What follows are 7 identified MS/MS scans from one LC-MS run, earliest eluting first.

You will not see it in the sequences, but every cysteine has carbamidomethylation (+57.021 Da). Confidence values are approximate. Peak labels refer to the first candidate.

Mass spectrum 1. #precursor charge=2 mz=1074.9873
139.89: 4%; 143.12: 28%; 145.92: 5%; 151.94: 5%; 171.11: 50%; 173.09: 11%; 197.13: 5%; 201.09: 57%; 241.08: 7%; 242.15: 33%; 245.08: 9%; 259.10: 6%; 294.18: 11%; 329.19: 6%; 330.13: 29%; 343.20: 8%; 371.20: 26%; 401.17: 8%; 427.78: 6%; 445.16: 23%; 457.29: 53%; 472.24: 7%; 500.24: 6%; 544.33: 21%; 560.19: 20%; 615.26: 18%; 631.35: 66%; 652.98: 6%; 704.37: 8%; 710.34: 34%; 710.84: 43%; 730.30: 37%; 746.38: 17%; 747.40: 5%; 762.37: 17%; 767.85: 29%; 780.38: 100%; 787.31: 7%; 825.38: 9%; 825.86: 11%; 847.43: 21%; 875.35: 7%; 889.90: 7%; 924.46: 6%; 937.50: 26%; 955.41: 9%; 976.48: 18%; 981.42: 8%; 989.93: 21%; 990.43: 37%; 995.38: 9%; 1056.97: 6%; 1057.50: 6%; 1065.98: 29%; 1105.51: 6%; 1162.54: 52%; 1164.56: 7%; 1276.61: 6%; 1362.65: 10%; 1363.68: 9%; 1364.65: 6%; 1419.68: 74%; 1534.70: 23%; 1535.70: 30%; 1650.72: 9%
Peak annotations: 457.29 is y4; 544.33 is y5; 631.35 is y6; 746.38 is y7; 847.43 is y8; 976.48 is y9; 1105.51 is y10; 1162.54 is y11; 1362.65 is y13; 1419.68 is y14; 710.34 is y14^2; 1534.70 is y15; 767.85 is y15^2; 825.38 is y16^2; 889.90 is y17^2; 989.93 is y19^2; 171.11 is b2; 242.15 is b3; 371.20 is b4; 500.24 is b5; 615.26 is b6; 730.30 is b7; 787.31 is b8; 981.42 is y19-NH3^2; 143.12 is a2; 343.20 is a4; 472.24 is a5; 1065.98 is prec-H2O^2; 173.09 is int(AE-CO); 201.09 is int(AE); 241.08 is int(EE-H2O); 245.08 is int(ED); 259.10 is int(EE); 330.13 is int(AEE); 445.16 is int(AEED); 710.84 is y14^2 M+1; 990.43 is y19^2 M+1; 1535.70 is y15 M+1
Best match: AVAEEDN[Deamidated]GSIGEETDSSPGRK, 0.99
Share of listed intensity explained: 75%
Backbone bonds with an ion: 15 of 20
Organism: Homo sapiens
Measured neutral mass: 2147.960 Da

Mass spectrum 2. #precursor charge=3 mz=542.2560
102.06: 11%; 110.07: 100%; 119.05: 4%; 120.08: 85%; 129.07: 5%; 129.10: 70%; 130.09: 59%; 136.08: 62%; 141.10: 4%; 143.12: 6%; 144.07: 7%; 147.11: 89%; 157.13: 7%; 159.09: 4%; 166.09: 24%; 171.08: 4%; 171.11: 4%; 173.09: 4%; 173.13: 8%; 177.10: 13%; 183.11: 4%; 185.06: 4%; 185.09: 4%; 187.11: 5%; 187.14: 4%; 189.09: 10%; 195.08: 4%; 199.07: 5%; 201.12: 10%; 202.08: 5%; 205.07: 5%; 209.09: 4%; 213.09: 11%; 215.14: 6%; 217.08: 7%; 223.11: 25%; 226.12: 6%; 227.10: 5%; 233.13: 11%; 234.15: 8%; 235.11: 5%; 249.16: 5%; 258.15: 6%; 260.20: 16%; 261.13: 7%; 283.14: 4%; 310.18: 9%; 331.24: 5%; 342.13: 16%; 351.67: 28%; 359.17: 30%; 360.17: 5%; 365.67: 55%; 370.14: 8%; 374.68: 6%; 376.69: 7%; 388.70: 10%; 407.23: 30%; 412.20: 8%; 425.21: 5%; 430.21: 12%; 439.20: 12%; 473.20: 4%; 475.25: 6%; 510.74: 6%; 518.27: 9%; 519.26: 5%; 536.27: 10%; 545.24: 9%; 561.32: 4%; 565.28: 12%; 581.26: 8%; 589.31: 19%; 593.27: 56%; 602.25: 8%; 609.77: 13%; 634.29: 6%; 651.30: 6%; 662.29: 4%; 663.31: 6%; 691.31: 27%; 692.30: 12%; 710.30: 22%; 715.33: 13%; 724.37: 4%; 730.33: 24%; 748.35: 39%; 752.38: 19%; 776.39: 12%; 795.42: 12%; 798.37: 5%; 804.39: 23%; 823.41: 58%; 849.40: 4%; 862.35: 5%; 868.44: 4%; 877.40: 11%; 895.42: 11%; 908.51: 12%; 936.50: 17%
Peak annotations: 147.11 is y1; 310.18 is y2; 407.23 is y3; 536.27 is y4; 651.30 is y5; 748.35 is y6; 374.68 is y6^2; 895.42 is y7; 691.31 is y11^2; 359.17 is b3; 430.21 is b4; 593.27 is b5; 730.33 is b6; 365.67 is b6^2; 877.40 is b7; 439.20 is b7^2; 545.24 is b9^2; 609.77 is b10^2; 129.10 is y1-H2O; 130.09 is y1-NH3; 518.27 is y4-H2O; 412.20 is b4-H2O; 565.28 is a5; 849.40 is a7; 185.09 is int(PD-CO); 209.09 is int(EP-H2O); 213.09 is int(PD); 227.10 is int(EP); 233.13 is int(PY-CO); 235.11 is int(AY); 261.13 is int(PY); 342.13 is int(PDE); 602.25 is int(PDEPY); 102.06 is immonium E; 110.07 is immonium H; 120.08 is immonium F; 136.08 is immonium Y
Best match: RSN[Deamidated]AYHFPDEPYK, 0.99
Share of listed intensity explained: 62%
Backbone bonds with an ion: 11 of 12
Organism: Homo sapiens
Measured neutral mass: 1623.746 Da

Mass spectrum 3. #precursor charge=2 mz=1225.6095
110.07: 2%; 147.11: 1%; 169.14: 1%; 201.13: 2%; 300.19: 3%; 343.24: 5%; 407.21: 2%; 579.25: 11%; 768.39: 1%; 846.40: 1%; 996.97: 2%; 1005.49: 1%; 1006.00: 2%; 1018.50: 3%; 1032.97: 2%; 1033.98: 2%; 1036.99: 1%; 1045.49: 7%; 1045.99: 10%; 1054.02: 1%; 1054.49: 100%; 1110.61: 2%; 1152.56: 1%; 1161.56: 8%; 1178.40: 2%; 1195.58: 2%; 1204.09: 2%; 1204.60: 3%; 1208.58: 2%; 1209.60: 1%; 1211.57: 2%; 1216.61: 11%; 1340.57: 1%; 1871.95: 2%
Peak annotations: 147.11 is y1; 343.24 is y3; 1110.61 is y10; 1871.95 is y16; 407.21 is b3; 579.25 is b5; 1340.57 is b11; 846.40 is b14^2; 996.97 is b17^2; 1054.49 is b18^2; 1152.56 is b20^2; 1045.49 is b18-H2O^2; 1045.99 is b18-NH3^2; 1216.61 is prec-H2O^2; 201.13 is int(SL); 110.07 is immonium H
Best match: SYRGDREAFEETHLTSLDPVK, 0.90
Share of listed intensity explained: 80%
Backbone bonds with an ion: 7 of 20
Organism: Homo sapiens
Measured neutral mass: 2449.204 Da

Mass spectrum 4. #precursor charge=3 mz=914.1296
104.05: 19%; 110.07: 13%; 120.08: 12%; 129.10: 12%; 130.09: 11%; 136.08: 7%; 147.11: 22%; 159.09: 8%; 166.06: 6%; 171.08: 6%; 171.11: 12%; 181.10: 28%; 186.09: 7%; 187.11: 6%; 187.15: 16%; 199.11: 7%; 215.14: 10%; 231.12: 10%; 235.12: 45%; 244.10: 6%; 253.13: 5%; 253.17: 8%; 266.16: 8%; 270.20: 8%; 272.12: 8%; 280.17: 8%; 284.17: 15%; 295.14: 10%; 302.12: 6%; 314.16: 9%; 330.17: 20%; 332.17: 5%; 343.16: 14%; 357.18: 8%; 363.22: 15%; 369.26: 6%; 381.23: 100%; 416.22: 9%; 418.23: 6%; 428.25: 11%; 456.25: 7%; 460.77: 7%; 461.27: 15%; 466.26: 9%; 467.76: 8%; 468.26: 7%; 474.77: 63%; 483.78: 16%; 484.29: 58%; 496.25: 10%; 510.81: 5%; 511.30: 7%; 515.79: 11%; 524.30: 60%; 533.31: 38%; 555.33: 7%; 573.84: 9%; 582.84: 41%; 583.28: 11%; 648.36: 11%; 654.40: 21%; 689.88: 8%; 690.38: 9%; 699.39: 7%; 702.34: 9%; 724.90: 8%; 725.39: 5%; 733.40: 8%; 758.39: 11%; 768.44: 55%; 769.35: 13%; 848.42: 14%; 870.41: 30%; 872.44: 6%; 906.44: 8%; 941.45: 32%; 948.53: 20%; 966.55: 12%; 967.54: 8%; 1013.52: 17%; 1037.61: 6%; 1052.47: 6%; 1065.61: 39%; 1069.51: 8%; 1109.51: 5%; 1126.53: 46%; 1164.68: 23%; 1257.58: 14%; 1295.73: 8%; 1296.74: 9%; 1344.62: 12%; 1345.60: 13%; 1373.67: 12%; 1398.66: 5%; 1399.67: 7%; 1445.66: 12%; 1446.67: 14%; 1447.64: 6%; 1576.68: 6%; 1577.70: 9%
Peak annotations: 147.11 is y1; 284.17 is y2; 381.23 is y3; 496.25 is y4; 870.41 is y7; 941.45 is y8; 1069.51 is y9; 1126.53 is y10; 1257.58 is y11; 1344.62 is y12; 1445.66 is y13; 1576.68 is y14; 270.20 is b2; 369.26 is b3; 484.29 is b4; 555.33 is b5; 654.40 is b6; 768.44 is b7; 966.55 is b9; 483.78 is b9^2; 1065.61 is b10; 533.31 is b10^2; 1164.68 is b11; 582.84 is b11^2; 1295.73 is b12; 648.36 is b12^2; 129.10 is y1-H2O; 130.09 is y1-NH3; 266.16 is y2-H2O; 363.22 is y3-H2O; 1109.51 is y10-NH3; 253.17 is b2-NH3; 948.53 is b9-H2O; 474.77 is b9-H2O^2; 524.30 is b10-H2O^2; 573.84 is b11-H2O^2; 689.88 is b13-H2O^2; 690.38 is b13-NH3^2; 733.40 is b14-H2O^2; 171.11 is int(AV); 181.10 is int(PT-H2O); 186.09 is int(GQ); 199.11 is int(PT); 231.12 is int(VM); 235.12 is int(PH); 314.16 is int(VMT-H2O); 332.17 is int(VMT); 104.05 is immonium M; 110.07 is immonium H; 159.09 is immonium W; 1296.74 is b12 M+1; 1446.67 is y13 M+1; 1577.70 is y14 M+1
Best match: IRVN[Deamidated]AVNPTVVMTSMGQATWSDPHK, 0.99
Share of listed intensity explained: 72%
Backbone bonds with an ion: 20 of 24
Organism: Homo sapiens
Measured neutral mass: 2739.367 Da

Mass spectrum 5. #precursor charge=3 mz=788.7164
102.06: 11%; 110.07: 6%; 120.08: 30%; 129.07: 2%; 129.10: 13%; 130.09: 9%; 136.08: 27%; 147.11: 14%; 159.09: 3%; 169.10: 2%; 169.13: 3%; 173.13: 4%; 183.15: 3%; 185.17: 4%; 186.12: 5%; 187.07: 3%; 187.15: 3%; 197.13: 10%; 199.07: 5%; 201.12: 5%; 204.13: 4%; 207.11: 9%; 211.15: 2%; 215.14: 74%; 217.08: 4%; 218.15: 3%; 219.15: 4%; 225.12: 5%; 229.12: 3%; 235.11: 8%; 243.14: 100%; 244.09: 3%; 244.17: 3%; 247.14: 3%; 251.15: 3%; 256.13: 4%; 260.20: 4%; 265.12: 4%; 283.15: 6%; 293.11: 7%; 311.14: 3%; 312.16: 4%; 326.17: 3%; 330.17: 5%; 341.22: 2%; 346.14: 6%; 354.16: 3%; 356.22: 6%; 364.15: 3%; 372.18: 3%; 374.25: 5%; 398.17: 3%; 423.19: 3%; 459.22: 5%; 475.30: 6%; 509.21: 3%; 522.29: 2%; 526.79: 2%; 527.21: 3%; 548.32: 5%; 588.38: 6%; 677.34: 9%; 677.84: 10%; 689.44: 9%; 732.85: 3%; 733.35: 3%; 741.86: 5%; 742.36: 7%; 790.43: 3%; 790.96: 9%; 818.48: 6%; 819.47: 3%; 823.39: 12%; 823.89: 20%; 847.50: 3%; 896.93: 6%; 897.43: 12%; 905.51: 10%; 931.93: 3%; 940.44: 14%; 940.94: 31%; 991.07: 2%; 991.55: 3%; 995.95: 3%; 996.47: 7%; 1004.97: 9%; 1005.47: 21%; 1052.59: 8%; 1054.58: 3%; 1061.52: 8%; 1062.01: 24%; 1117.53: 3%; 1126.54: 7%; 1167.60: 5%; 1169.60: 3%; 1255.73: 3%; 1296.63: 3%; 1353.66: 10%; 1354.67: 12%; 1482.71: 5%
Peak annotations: 147.11 is y1; 218.15 is y2; 374.25 is y3; 475.30 is y4; 588.38 is y5; 689.44 is y6; 818.48 is y7; 905.51 is y8; 1052.59 is y9; 526.79 is y9^2; 1167.60 is y10; 1296.63 is y11; 1353.66 is y12; 677.34 is y12^2; 1482.71 is y13; 741.86 is y13^2; 823.39 is y14^2; 896.93 is y15^2; 940.44 is y16^2; 1004.97 is y17^2; 1061.52 is y18^2; 243.14 is b2; 356.22 is b3; 129.10 is y1-H2O; 130.09 is y1-NH3; 201.12 is y2-NH3; 732.85 is y13-H2O^2; 733.35 is y13-NH3^2; 931.93 is y16-NH3^2; 995.95 is y17-H2O^2; 996.47 is y17-NH3^2; 1117.53 is y19-NH3^2; 225.12 is b2-H2O; 215.14 is a2; 187.07 is int(EG); 199.07 is int(ES-H2O); 207.11 is int(SF-CO); 217.08 is int(ES); 235.11 is int(SF); 265.12 is int(YE-CO); 283.15 is int(FY-CO); 293.11 is int(YE); 311.14 is int(FY); 312.16 is int(IES-H2O); 330.17 is int(IES); 346.14 is int(ESF-H2O); 364.15 is int(ESF); 372.18 is int(EIE); 398.17 is int(SFY); 102.06 is immonium E; 120.08 is immonium F; 136.08 is immonium Y; 677.84 is y12^2 M+1; 742.36 is y13^2 M+1; 823.89 is y14^2 M+1; 940.94 is y16^2 M+1; 1005.47 is y17^2 M+1; 1354.67 is y12 M+1
Best match: IEIESFYEGEDFSETLTRAK, 0.99
Share of listed intensity explained: 78%
Backbone bonds with an ion: 18 of 19
Organism: Homo sapiens
Measured neutral mass: 2363.127 Da

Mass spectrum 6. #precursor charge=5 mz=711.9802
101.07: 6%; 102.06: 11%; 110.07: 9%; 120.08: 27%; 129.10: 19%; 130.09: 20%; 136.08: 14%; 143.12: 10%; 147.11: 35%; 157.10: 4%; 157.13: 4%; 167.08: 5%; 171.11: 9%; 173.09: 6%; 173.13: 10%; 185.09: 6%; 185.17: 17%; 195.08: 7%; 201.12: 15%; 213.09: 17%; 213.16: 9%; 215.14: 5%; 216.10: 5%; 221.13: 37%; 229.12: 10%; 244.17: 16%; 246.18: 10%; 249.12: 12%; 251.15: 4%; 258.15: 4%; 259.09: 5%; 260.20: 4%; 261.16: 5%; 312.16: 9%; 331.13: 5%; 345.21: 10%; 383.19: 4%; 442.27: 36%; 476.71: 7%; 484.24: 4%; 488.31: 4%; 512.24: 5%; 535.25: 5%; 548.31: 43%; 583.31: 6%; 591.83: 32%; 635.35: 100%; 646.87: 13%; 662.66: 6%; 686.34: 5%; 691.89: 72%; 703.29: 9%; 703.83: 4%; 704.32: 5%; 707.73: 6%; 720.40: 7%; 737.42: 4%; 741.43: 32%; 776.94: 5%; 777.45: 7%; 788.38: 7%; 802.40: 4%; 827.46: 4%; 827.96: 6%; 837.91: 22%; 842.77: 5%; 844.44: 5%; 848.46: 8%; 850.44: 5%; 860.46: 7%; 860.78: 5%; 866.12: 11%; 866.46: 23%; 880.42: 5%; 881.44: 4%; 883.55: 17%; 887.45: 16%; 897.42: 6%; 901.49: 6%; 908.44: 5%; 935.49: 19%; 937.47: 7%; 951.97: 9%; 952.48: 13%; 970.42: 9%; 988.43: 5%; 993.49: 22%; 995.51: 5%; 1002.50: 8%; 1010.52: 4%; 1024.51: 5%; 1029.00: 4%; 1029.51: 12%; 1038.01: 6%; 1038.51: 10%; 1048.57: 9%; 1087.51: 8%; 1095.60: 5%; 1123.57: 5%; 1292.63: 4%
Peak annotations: 147.11 is y1; 246.18 is y2; 173.13 is y3^2; 883.55 is y8; 442.27 is y8^2; 548.31 is y10^2; 591.83 is y11^2; 635.35 is y12^2; 691.89 is y13^2; 741.43 is y14^2; 776.94 is y15^2; 827.46 is y16^2; 171.11 is b2; 484.24 is b5; 583.31 is b6; 1010.52 is b10; 788.38 is b15^2; 837.91 is b16^2; 887.45 is b17^2; 951.97 is b18^2; 1002.50 is b19^2; 1038.01 is b20^2; 129.10 is y1-H2O; 130.09 is y1-NH3; 880.42 is b9-NH3; 993.49 is b10-NH3; 1029.00 is b20-H2O^2; 1029.51 is b20-NH3^2; 143.12 is a2; 157.10 is int(PS-CO); 167.08 is int(PS-H2O); 173.09 is int(TA); 185.09 is int(PS); 185.17 is int(VI-CO); 201.12 is int(IS); 213.09 is int(PD); 213.16 is int(VI); 229.12 is int(EV); 312.16 is int(DPV); 102.06 is immonium E; 110.07 is immonium H; 827.96 is y16^2 M+1; 952.48 is b18^2 M+1; 1038.51 is b20^2 M+1
Best match: IGPSEVENALMEHPAVVETAVISSPDPVRGEVVK, 0.90
Share of listed intensity explained: 62%
Backbone bonds with an ion: 18 of 33
Measured neutral mass: 3554.865 Da

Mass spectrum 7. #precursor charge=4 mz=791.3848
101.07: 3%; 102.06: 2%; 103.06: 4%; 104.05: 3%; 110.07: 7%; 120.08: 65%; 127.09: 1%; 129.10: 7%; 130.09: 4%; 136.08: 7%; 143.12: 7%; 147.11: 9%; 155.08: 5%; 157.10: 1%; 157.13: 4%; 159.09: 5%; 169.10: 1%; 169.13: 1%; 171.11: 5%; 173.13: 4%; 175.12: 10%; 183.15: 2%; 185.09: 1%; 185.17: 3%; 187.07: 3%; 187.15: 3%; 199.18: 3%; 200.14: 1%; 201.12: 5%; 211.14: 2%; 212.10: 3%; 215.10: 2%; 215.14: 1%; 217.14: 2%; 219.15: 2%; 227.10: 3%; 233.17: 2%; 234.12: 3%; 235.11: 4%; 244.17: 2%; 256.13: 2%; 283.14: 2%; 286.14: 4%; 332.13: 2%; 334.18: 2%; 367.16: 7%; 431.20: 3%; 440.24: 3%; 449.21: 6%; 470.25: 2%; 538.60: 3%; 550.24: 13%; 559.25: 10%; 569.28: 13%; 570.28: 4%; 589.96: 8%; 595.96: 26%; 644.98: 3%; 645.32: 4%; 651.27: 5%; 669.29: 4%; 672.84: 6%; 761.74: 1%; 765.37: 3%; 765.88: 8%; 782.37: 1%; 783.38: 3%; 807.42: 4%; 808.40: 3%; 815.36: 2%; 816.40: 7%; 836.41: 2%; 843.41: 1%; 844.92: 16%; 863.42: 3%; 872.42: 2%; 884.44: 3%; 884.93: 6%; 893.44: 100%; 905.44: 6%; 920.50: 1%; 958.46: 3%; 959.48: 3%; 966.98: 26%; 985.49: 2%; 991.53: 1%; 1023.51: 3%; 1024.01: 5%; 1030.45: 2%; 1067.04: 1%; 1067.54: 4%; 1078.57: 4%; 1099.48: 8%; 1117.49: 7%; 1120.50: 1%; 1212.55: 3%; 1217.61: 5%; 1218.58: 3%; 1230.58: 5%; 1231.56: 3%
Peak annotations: 175.12 is y1; 440.24 is y3; 569.28 is y4; 783.38 is y6; 470.25 is y7^2; 672.84 is y10^2; 765.88 is y11^2; 816.40 is y12^2; 844.92 is y13^2; 893.44 is y14^2; 595.96 is y14^3; 966.98 is y15^2; 644.98 is y15^3; 1023.51 is y16^2; 1067.04 is y17^2; 905.44 is y23^3; 215.10 is b2; 449.21 is b4; 815.36 is b8; 1030.45 is b10; 1117.49 is b11; 1230.58 is b12; 765.37 is y6-H2O; 884.44 is y14-H2O^2; 884.93 is y14-NH3^2; 958.46 is y15-NH3^2; 431.20 is b4-H2O; 1099.48 is b11-H2O; 1212.55 is b12-H2O; 334.18 is a3; 127.09 is int(PG-CO); 155.08 is int(PG); 157.10 is int(SP-CO); 173.13 is int(SL-CO); 185.09 is int(SP); 201.12 is int(SL); 235.11 is int(FS); 256.13 is int(PGT); 367.16 is int(PPGD); 101.07 is immonium Q; 102.06 is immonium E; 110.07 is immonium H; 120.08 is immonium F; 136.08 is immonium Y; 159.09 is immonium W; 645.32 is y15^3 M+1
Best match: VN[Deamidated]FSPPGDTNSLFPGTWYLERVDEQHR, 0.99
Share of listed intensity explained: 68%
Backbone bonds with an ion: 16 of 26
Organism: Homo sapiens
Measured neutral mass: 3161.510 Da

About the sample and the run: The sample was prepared from Homo sapiens. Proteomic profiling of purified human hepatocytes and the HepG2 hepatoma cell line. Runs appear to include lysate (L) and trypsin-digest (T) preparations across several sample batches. Sample conditions: method: Q Exactive, LC-MS/MS. The proteins were cleaved with trypsin. Fragmentation used: HCD.